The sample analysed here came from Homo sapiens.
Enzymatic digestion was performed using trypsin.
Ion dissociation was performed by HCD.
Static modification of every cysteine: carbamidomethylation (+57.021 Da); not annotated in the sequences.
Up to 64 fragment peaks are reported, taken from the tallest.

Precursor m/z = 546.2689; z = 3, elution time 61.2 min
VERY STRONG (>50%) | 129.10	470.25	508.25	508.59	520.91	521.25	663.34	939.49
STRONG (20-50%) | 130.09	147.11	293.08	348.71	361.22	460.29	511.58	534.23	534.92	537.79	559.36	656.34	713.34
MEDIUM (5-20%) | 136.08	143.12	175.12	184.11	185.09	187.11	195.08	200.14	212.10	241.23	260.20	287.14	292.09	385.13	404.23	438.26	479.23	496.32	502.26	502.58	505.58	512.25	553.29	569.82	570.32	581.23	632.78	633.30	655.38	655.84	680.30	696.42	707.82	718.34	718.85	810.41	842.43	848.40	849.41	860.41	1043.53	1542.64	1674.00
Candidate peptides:
- NPDGDAKPWCHVLK (99%)
Modified residues: only the fixed ones
Molecular formula: C72H109N21O21S
Explained intensity: 44%
Bonds covered: 9 of 13
Protein: Tissue-type plasminogen activator (PLAT, P00750)
Annotated peaks:
129.10,y1-H2O
939.49,y7
470.25,y7++
508.59,y13+++ iso1
508.25,y13+++
713.34,y12++
147.11,y1
130.09,y1-NH3
260.20,y2
385.13,internal PDGD
680.30,b7-H2O
184.11,a2
581.23,internal PWCH
195.08,b2-NH3
570.32,y9++ iso1
655.84,y11++
496.32,y4
212.10,b2
842.43,y6
569.82,y9++